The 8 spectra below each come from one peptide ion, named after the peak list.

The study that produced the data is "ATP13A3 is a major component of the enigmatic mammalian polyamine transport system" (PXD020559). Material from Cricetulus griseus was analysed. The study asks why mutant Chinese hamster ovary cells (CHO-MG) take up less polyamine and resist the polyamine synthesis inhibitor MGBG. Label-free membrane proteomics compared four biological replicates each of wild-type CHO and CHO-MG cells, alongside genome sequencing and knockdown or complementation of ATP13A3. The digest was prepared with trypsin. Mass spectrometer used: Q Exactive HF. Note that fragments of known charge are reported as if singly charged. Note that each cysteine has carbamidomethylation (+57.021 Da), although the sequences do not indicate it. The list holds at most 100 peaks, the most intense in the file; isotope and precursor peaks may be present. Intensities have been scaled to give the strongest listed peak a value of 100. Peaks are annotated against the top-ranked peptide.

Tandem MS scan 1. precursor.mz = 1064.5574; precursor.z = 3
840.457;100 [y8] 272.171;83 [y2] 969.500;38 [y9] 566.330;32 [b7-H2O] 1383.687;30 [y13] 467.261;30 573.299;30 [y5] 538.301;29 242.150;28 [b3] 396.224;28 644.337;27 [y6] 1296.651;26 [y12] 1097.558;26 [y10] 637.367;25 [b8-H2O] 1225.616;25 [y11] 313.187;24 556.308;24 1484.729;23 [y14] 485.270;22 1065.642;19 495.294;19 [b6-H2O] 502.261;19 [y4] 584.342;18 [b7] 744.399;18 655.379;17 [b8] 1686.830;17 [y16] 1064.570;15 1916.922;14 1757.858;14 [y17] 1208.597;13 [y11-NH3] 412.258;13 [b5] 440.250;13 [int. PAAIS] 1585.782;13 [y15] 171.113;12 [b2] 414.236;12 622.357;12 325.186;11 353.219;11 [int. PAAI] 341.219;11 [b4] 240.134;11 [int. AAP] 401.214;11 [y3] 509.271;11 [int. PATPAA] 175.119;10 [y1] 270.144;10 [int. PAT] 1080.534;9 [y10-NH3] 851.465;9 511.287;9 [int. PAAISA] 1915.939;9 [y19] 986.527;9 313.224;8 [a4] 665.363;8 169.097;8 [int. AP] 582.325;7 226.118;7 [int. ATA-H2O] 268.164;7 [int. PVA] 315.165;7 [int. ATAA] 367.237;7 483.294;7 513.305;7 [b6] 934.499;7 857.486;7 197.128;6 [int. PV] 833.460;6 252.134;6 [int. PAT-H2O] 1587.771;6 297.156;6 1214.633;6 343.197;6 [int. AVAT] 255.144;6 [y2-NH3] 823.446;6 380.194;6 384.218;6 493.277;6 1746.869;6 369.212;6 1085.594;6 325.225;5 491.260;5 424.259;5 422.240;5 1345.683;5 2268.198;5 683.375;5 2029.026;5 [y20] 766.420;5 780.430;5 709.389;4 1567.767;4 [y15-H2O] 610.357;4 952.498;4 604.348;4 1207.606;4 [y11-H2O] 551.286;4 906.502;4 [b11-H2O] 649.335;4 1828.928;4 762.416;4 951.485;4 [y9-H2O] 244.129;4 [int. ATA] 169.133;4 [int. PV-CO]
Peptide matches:
* AVAVATAAPATPAAISAATTTSAQQEPVAATEPR (prob. 0.99)
Cleavages seen: 25 of 33; Precursor neutral mass: 3190.650 Da

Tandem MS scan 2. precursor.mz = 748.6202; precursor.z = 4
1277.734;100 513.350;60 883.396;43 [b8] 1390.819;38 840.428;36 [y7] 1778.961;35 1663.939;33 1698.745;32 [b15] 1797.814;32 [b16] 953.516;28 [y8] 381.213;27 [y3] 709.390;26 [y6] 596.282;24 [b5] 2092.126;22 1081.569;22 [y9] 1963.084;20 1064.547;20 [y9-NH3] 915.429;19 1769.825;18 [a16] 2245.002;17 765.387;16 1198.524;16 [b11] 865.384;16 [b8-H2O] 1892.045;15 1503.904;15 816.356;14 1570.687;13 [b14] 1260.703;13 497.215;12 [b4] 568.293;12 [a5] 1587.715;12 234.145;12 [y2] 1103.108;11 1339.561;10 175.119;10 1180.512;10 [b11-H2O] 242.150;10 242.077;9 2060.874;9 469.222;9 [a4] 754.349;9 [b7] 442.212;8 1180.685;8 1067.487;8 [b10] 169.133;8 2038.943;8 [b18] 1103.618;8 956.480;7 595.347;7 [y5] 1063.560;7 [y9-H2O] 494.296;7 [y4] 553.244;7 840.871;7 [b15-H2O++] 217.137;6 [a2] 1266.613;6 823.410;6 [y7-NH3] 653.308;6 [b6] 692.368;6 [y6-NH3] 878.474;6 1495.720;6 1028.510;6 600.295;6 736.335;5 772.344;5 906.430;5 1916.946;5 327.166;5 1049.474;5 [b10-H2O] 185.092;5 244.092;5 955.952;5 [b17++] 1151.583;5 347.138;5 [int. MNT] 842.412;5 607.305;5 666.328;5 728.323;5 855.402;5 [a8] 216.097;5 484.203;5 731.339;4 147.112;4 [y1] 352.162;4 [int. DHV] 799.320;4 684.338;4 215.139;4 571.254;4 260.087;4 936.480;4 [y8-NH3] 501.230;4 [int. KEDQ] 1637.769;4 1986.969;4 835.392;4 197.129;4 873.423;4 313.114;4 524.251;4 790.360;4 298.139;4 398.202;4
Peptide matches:
* LMDHVGTEPSMKEDQVIQLMNTIFSK (prob. 0.99)
Cleavages seen: 19 of 25; Precursor neutral mass: 2990.452 Da

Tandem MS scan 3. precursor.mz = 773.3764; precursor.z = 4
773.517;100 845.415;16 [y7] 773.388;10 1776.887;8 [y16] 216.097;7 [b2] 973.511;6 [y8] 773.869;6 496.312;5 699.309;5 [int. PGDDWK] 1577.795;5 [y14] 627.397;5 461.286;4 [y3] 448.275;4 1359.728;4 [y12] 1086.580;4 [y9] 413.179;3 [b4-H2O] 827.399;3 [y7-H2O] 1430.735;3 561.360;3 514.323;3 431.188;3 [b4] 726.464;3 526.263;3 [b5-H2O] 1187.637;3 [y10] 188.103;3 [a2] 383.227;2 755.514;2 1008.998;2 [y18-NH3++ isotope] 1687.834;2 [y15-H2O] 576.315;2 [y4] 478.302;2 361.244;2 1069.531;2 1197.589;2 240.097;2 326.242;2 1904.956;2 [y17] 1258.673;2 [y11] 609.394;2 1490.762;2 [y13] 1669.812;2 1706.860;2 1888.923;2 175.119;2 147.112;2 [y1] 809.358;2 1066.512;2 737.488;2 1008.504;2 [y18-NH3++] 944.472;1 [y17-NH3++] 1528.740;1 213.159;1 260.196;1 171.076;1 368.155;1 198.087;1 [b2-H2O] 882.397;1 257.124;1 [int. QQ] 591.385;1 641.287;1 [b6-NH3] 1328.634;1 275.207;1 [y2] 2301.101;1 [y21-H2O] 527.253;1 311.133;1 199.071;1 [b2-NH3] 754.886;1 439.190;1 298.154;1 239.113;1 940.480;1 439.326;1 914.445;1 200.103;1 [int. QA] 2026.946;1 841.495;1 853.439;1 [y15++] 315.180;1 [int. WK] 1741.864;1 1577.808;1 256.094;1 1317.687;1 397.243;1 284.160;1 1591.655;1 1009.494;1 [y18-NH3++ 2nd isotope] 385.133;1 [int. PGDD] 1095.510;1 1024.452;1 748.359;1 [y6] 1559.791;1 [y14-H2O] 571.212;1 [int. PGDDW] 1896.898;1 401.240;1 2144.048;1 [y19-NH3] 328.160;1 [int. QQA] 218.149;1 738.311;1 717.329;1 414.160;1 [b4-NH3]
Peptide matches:
* NTNTINNGTQQQAQSMTATIKPGDDWKK (prob. 0.99)
Cleavages seen: 18 of 27; Precursor neutral mass: 3089.476 Da

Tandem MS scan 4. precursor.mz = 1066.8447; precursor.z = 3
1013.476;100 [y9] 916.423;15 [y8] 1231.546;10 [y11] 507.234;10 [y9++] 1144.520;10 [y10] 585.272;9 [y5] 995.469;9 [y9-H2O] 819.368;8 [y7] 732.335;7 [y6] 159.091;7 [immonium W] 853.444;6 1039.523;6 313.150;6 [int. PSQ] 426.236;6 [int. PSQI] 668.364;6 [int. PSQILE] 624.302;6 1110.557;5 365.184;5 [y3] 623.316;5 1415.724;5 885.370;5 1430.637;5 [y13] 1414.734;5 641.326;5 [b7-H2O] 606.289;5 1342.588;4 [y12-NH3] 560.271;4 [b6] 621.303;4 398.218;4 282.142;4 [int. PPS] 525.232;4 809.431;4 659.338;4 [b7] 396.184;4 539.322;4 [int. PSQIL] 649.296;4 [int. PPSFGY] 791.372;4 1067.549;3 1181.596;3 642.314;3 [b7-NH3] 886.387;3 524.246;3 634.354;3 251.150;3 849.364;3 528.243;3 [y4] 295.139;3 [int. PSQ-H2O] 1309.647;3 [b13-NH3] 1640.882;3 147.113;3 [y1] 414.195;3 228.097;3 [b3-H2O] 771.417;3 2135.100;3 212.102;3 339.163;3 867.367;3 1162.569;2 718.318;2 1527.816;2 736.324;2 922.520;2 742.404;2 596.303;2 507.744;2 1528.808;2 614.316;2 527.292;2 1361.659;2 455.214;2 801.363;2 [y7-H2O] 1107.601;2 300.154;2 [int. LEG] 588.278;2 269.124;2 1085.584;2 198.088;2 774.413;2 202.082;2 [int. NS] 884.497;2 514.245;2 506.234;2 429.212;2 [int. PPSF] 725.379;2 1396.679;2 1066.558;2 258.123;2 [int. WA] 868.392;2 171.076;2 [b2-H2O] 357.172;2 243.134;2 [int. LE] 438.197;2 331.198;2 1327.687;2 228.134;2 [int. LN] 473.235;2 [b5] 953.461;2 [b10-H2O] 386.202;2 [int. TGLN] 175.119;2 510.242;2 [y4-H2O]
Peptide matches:
* STGLNSVPSQILEGQWAAQSMPPSFGYSMK (prob. 0.90)
Cleavages seen: 14 of 29; Precursor neutral mass: 3197.512 Da

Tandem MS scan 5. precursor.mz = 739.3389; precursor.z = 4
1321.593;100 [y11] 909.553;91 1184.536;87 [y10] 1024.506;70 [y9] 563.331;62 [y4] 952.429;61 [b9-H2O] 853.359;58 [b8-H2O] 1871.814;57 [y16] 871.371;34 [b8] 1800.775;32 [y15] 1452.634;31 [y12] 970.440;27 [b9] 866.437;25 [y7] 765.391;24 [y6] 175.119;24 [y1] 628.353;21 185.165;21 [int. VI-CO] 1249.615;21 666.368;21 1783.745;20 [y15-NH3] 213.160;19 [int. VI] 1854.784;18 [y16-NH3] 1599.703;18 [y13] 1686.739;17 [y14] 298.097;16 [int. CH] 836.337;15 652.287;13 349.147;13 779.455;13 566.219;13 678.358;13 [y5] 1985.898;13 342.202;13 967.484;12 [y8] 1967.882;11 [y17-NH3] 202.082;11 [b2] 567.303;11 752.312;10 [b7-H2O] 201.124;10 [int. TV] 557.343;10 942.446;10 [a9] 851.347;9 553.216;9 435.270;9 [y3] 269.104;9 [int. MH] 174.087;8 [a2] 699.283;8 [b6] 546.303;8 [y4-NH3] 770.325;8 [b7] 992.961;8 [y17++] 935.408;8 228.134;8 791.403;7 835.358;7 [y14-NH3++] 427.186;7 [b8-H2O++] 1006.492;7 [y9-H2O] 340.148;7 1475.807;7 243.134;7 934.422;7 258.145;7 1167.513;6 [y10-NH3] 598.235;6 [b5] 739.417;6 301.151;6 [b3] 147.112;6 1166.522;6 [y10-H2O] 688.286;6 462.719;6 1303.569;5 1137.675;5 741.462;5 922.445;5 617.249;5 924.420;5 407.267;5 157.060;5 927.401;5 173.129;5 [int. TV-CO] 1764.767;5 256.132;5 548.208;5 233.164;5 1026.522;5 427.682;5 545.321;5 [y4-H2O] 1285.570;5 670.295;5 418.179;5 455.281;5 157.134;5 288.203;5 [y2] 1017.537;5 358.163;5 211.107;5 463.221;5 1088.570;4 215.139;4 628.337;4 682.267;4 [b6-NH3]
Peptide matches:
* NSVCHTATVIANSFMHCGTTSDQFLR (prob. 0.99)
Cleavages seen: 23 of 25; Precursor neutral mass: 2953.326 Da

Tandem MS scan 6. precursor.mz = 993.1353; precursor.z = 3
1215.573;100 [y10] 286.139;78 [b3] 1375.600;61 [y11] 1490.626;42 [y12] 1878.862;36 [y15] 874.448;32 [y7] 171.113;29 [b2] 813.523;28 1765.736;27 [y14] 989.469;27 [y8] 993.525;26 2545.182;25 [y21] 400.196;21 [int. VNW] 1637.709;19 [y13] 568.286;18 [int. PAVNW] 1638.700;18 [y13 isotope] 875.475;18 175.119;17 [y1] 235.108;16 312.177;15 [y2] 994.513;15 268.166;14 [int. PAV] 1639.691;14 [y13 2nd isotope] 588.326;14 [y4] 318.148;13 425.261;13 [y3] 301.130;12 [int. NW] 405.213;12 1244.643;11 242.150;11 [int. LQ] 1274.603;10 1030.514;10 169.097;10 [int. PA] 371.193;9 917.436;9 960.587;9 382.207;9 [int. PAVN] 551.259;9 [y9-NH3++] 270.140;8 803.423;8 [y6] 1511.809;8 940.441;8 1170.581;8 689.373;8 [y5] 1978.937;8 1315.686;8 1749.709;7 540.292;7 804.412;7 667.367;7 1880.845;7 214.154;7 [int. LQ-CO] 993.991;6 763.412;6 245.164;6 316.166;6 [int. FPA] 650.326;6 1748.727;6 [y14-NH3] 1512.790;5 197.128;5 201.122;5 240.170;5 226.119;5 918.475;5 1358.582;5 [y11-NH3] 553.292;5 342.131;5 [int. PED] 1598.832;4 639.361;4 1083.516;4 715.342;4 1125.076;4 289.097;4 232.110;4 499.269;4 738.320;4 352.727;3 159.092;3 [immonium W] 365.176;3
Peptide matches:
* GLDFPAVNWVLQFDCPEDANTYIHR (prob. 0.99)
Cleavages seen: 17 of 24; Precursor neutral mass: 2976.384 Da

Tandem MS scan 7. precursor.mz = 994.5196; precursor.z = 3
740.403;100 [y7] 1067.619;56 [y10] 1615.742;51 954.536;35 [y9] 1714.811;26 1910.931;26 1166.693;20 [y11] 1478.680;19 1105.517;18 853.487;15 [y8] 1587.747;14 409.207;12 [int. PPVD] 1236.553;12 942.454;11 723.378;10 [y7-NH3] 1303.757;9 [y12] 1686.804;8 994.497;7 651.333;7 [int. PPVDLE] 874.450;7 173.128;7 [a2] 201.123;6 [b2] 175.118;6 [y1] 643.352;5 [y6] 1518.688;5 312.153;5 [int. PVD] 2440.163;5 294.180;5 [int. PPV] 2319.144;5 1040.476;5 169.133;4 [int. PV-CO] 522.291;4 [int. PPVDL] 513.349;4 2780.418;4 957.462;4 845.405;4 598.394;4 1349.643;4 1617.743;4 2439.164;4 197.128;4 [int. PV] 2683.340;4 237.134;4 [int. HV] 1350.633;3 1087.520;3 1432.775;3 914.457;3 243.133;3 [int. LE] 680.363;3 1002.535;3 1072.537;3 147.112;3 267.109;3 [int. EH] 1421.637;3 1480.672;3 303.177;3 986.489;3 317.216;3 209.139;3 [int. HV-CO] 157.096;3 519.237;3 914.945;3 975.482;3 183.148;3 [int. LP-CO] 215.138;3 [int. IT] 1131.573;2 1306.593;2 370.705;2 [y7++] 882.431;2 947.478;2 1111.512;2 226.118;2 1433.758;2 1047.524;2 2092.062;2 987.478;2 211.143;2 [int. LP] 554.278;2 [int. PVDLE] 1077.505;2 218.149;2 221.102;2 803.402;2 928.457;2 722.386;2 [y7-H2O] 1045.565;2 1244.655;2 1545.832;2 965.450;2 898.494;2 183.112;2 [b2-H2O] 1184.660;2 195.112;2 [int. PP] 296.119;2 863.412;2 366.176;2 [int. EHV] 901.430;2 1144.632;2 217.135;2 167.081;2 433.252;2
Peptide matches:
* ISPPVDLEYQYMLEHVITLPPAAQTR (prob. 0.90)
Cleavages seen: 9 of 25; Precursor neutral mass: 2980.537 Da

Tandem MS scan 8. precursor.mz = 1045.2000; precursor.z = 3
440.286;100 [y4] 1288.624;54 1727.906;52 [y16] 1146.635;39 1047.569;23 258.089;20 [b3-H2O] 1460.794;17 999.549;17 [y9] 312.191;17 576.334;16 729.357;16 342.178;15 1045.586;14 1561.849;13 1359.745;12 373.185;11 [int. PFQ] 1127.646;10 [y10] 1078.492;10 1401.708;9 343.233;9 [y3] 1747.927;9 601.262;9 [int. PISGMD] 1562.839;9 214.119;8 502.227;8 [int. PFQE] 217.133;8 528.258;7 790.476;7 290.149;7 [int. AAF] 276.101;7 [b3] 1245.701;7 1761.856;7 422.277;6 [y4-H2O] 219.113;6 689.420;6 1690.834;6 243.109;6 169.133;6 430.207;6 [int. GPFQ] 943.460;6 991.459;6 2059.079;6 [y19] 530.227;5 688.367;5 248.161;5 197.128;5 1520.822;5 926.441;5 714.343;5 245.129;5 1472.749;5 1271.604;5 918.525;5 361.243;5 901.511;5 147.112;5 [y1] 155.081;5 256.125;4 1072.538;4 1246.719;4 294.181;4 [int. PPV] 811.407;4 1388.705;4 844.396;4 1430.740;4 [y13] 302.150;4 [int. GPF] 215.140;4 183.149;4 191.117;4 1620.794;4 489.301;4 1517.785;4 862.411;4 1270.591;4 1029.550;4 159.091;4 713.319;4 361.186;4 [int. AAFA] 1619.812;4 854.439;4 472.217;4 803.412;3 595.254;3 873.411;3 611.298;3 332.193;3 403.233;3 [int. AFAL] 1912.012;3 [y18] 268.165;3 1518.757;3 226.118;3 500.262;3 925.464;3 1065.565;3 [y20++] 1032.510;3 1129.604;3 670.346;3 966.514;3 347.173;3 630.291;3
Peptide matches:
* GSMVGPFQEAAFALPISGMDKPVFTDPPVK (prob. 0.90)
Cleavages seen: 11 of 29; Precursor neutral mass: 3132.578 Da